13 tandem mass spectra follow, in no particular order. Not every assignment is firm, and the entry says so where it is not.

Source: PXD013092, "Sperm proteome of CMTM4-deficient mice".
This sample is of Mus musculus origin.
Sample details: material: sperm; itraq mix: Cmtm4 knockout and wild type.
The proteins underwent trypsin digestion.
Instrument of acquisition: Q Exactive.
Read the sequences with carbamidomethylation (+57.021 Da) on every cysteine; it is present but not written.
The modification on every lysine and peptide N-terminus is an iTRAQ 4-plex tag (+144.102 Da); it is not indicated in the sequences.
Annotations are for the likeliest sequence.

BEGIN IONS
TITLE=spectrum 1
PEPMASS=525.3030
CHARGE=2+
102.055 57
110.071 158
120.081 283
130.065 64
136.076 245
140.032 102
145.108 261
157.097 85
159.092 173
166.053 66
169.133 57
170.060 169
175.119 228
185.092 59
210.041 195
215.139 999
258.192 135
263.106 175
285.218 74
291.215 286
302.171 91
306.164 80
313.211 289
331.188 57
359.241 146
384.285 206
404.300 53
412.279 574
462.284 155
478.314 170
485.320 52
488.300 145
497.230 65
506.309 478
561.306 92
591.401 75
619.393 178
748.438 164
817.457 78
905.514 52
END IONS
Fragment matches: imm(E) = 102.055, imm(F) = 120.081, intact tag = 145.108, internal-SP-CO = 157.097, internal-SP = 185.092, y2 = 215.139, b1 = 258.192, y3 = 302.171, b2 = 359.241, a3 = 478.314, b3-H2O = 488.300, b3 = 506.309, a4 = 591.401, b4 = 619.393, b5 = 748.438, b6-H2O = 817.457
Candidate peptides:
1. ITFIESPV, secure
Elemental formula: C47[13C]3H80N9[15N]O14 | Monoisotopic mass: 1048.5926 Da | Share of listed intensity explained: 48% | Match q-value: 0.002 | From protein: CUB and zona pellucida-like domain-containing protein 1 (Cuzd1, P70412)

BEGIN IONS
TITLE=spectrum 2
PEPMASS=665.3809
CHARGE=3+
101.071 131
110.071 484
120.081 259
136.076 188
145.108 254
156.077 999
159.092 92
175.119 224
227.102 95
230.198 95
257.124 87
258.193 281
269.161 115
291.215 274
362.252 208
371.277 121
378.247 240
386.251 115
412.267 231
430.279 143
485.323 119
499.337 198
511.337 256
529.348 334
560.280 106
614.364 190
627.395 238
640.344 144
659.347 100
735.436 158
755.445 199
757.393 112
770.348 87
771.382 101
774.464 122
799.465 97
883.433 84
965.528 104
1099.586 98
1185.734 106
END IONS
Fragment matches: imm(Q) = 101.071, imm(H) = 110.071, imm(F) = 120.081, intact tag = 145.108, y1 = 156.077, a1 = 230.198, internal-QQ = 257.124, b1 = 258.193, y2 = 269.161, b2 = 371.277, b3 = 499.337, b4 = 627.395, b11++ = 735.436, b5 = 774.464, b12++ = 799.465
Candidate peptides:
1. LIQQFLTLRPDQQLH, secure
Elemental formula: C88[13C]3H148N25[15N]O24 | Monoisotopic mass: 1993.1231 Da | Share of listed intensity explained: 48% | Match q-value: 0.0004 | From protein: Phosphatidate cytidylyltransferase 2 (Cds2, Q99L43)

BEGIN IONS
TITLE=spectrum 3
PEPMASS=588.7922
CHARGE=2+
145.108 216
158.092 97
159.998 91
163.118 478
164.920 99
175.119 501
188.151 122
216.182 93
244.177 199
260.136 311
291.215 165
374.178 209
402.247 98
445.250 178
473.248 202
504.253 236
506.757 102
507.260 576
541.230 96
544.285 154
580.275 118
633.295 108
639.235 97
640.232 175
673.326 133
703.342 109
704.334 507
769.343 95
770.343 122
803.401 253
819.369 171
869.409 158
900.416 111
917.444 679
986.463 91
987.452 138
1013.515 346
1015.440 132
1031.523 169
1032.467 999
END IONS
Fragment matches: intact tag = 145.108, y1-NH3 = 158.092, y1 = 175.119, b1 = 260.136, b2 = 374.178, a3 = 445.250, b3 = 473.248, y4 = 504.253, b4 = 544.285, p-NH3++ = 580.275, y5 = 633.295, b5 = 673.326, y6 = 704.334, b6-NH3 = 770.343, y7 = 803.401, y8-NH3 = 900.416, y8 = 917.444
Candidate peptides:
1. N(+0.98)NVAENQSR, secure
Elemental formula: C43[13C]3H77N16[15N]O19 | Monoisotopic mass: 1175.5653 Da | Share of listed intensity explained: 46% | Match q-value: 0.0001 | From protein: Peptidyl-prolyl cis-trans isomerase FKBP4 (Fkbp4, P30416)

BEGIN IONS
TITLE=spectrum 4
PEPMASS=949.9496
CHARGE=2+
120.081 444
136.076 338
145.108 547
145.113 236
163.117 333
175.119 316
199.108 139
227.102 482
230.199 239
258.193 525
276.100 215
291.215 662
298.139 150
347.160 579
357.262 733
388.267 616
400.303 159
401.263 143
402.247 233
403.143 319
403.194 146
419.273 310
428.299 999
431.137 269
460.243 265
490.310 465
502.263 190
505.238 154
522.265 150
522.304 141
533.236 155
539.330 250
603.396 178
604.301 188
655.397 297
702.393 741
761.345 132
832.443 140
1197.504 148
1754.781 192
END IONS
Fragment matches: imm(F) = 120.081, imm(Y) = 136.076, intact tag = 145.108, y1 = 175.119, a3 = 505.238, y5-NH3 = 522.304, b3 = 533.236, y5 = 539.330, y6 = 702.393, b5 = 761.345, b9 = 1197.504
Candidate peptides:
1. PMCVESFSDYPPLGR, probable
Elemental formula: C81[13C]3H127N20[15N]O25S2 | Monoisotopic mass: 1897.8824 Da | Share of listed intensity explained: 26% | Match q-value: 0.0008 | From protein: Elongation factor 1-alpha 1 (Eef1a1, P10126)

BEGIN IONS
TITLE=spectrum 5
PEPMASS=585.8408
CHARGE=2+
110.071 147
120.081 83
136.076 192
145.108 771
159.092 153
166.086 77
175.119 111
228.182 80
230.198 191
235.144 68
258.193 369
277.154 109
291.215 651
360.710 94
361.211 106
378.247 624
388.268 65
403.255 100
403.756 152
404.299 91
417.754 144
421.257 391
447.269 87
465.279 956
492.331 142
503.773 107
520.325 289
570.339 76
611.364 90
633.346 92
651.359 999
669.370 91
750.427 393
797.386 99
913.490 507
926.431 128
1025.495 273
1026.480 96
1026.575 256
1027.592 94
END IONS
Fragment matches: imm(Y) = 136.076, intact tag = 145.108, imm(W) = 159.092, a1 = 230.198, b1 = 258.193, y1 = 291.215, y2 = 378.247, b2 = 421.257, y3-H2O = 447.269, y3 = 465.279, a3 = 492.331, b3 = 520.325, y4-H2O = 633.346, y4 = 651.359, y5 = 750.427, y6 = 913.490
Candidate peptides:
1. IYVWSSK, secure
Elemental formula: C51[13C]6H87N11[15N]2O13 | Monoisotopic mass: 1169.6688 Da | Share of listed intensity explained: 71% | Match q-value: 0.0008 | From protein: Endoplasmin (Hsp90b1, P08113)

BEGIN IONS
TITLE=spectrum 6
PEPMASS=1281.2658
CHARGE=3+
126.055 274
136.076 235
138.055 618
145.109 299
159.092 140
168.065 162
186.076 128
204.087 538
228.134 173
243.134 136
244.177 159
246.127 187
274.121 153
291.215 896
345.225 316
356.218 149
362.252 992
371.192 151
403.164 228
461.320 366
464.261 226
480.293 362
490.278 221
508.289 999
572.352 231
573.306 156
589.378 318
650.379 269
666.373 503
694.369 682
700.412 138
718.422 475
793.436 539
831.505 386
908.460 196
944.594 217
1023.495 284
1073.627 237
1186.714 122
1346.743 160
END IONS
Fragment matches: imm(Y) = 136.076, intact tag = 145.109, imm(W) = 159.092, internal-NL = 228.134, internal-IE = 243.134, b1 = 244.177, internal-CI-CO = 246.127, internal-CI = 274.121, y1 = 291.215, b2 = 345.225, internal-IEL = 356.218, y2 = 362.252, internal-IEQ = 371.192, internal-CIE = 403.164, y3 = 461.320, a3 = 480.293, b3-H2O = 490.278, b3 = 508.289, y4-NH3 = 572.352, y4 = 589.378, a4 = 666.373, b4 = 694.369, y5-H2O = 700.412, y5 = 718.422, b5 = 793.436, y6 = 831.505, b6 = 908.460, y7 = 944.594, b7 = 1023.495, y8 = 1073.627, y9 = 1186.714, y10 = 1346.743
Candidate peptides:
1. VTYWVN(+0.98)DYNSNSCDQNLNYCIELIEQVAK, secure
Elemental formula: C162[13C]6H253N41[15N]2O56S2 | Monoisotopic mass: 3840.7855 Da | Share of listed intensity explained: 82% | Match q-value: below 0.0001 | From protein: Mitochondria-eating protein (Spata18, Q0P557)

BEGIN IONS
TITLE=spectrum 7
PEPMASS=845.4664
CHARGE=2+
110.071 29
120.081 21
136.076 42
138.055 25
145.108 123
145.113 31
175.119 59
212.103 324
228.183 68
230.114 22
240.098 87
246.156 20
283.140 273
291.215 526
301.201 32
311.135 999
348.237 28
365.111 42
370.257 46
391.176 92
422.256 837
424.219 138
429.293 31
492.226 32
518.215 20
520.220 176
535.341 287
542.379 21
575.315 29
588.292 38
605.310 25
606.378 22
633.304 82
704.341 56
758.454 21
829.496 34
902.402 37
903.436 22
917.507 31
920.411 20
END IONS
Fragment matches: intact tag = 145.108, y1 = 291.215, y2 = 348.237, b4 = 588.292, y7 = 917.507
Candidate peptides:
1. WEAGLAPETELGK at M+1, outside chance

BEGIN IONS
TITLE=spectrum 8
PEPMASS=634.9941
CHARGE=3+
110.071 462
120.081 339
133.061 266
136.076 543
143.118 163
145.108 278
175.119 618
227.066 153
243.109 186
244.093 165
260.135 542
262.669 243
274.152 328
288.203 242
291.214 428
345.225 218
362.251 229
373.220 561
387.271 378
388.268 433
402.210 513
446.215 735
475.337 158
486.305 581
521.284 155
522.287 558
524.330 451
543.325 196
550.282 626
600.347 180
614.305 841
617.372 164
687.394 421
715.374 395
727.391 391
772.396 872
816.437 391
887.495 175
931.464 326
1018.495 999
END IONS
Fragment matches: imm(H) = 110.071, imm(Y) = 136.076, intact tag = 145.108, y1 = 175.119, b1 = 260.135, y4++ = 262.669, y2 = 288.203, a2 = 345.225, b2 = 373.220, y3 = 387.271, b3 = 486.305, y4 = 524.330, b4 = 543.325, b5 = 600.347, y5 = 687.394, b6 = 715.374, b7 = 772.396, y6 = 816.437, y7 = 931.464, y8 = 1018.495
Candidate peptides:
1. DILGGN(+0.98)GISDEYHVIR, secure
Elemental formula: C80[13C]3H131N22[15N]O28 | Monoisotopic mass: 1901.9605 Da | Share of listed intensity explained: 56% | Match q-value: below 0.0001 | From protein: Glutaryl-CoA dehydrogenase, mitochondrial (Gcdh, Q60759)

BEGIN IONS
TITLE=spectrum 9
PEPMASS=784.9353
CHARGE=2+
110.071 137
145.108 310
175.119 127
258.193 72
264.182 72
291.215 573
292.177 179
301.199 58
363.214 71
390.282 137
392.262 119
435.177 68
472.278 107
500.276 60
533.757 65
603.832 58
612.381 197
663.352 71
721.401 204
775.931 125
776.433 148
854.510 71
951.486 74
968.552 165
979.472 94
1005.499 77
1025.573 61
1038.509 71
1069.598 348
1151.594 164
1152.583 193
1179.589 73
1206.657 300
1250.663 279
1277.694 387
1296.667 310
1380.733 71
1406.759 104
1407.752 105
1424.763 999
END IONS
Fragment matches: imm(H) = 110.071, intact tag = 145.108, a1 = 264.182, y1 = 291.215, b1 = 292.177, b2 = 363.214, y2 = 390.282, a3 = 472.278, b3 = 500.276, b8++ = 533.757, y9++ = 603.832, p-H2O++ = 775.931, p-H2O++ 13C = 776.433, y6 = 854.510, y7 = 968.552, b7 = 979.472, y8 = 1069.598, a9 = 1151.594, b9 = 1179.589, y9 = 1206.657, y10 = 1277.694
Candidate peptides:
1. FAHTNIESLVK with a sodium ion in place of a proton (+21.982 Da) (unlocalised), probable
From protein: Protein disulfide-isomerase A3 (Pdia3, P27773)

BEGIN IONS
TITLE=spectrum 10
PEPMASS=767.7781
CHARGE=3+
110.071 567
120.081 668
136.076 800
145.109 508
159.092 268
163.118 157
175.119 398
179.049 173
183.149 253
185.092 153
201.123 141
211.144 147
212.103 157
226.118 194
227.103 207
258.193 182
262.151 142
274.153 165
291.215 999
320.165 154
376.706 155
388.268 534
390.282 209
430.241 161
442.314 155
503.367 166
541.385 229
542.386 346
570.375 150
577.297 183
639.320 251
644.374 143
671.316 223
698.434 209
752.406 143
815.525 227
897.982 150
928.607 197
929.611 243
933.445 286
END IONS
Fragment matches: imm(H) = 110.071, imm(Y) = 136.076, intact tag = 145.109, b1 = 274.153, y1 = 291.215, b4++ = 320.165, b5++ = 376.706, y2 = 388.268, b4 = 639.320, b5 = 752.406, y6 = 815.525, y7 = 928.607, y7 13C = 929.611
Candidate peptides:
1. ELHDLYATTAILLASRPK at M+1, probable
Elemental formula: C99[13C]6H174N26[15N]2O29 | Monoisotopic mass: 2299.3144 Da | Share of listed intensity explained: 46% | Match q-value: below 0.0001 | From protein: A disintegrin and metallopeptidase domain 4 (Adam4, Q8CGQ2)

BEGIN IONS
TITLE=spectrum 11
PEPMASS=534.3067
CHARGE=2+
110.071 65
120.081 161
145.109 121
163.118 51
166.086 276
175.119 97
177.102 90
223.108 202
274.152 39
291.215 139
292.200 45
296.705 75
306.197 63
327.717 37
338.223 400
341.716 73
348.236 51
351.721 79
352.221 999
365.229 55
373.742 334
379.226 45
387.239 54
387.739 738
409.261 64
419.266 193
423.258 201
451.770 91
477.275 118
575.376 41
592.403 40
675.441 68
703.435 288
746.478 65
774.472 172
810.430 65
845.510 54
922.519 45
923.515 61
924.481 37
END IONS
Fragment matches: imm(F) = 120.081, intact tag = 145.109, y1 = 166.086, y2 = 223.108, b4++ = 352.221, b5-NH3++ = 379.226, b5++ = 387.739, b6++ = 423.258, b7++ = 451.770, b3 = 575.376, a4 = 675.441, b4 = 703.435, a5 = 746.478, b5 = 774.472, b6 = 845.510
Candidate peptides:
1. KTGQAAGF, probable
Elemental formula: C42[13C]6H78N12[15N]2O13 | Monoisotopic mass: 1066.6015 Da | Share of listed intensity explained: 60% | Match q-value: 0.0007 | From protein: Cytochrome c, somatic (Cycs, P62897)

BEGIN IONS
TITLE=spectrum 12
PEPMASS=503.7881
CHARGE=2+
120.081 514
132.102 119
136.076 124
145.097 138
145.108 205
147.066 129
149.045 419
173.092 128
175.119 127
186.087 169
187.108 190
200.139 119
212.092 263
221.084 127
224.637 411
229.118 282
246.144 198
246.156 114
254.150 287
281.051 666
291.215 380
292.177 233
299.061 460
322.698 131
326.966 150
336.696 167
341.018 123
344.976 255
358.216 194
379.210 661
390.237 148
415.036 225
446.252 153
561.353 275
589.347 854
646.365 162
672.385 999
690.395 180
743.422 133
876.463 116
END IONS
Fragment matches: imm(F) = 120.081, y1 = 132.102, intact tag = 145.108, y2-NH3 = 229.118, y2 = 246.144, b1 = 292.177, b2 = 379.210, a4 = 561.353, b4 = 589.347, b5-H2O = 672.385, b5 = 690.395, b6-H2O = 743.422
Candidate peptides:
1. FSPLTANL, secure
Elemental formula: C44[13C]3H75N10[15N]O13 | Monoisotopic mass: 1005.5617 Da | Share of listed intensity explained: 43% | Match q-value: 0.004 | From protein: ATP synthase peripheral stalk subunit OSCP, mitochondrial (Atp5po, Q9DB20)

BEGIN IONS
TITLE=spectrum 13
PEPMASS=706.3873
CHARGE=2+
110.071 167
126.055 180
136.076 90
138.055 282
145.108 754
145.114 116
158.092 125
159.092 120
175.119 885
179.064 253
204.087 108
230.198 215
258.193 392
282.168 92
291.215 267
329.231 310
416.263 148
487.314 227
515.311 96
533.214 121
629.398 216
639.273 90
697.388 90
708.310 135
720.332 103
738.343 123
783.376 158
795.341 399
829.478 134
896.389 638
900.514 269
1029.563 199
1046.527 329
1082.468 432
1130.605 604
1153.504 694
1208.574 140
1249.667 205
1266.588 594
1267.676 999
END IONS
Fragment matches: imm(H) = 110.071, intact tag = 145.108, y1-NH3 = 158.092, y1 = 175.119, b1 = 282.168, y5 = 629.398, p-H2O++ = 697.388, b6 = 783.376, y7 = 829.478, y8 = 900.514, y9 = 1029.563, y10 = 1130.605
Candidate peptides:
1. HTEAAEVLLER, secure
Elemental formula: C58[13C]3H102N17[15N]O20 | Monoisotopic mass: 1410.7589 Da | Share of listed intensity explained: 32% | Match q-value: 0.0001 | From protein: 3-hydroxyisobutyryl-CoA hydrolase, mitochondrial (Hibch, Q8QZS1)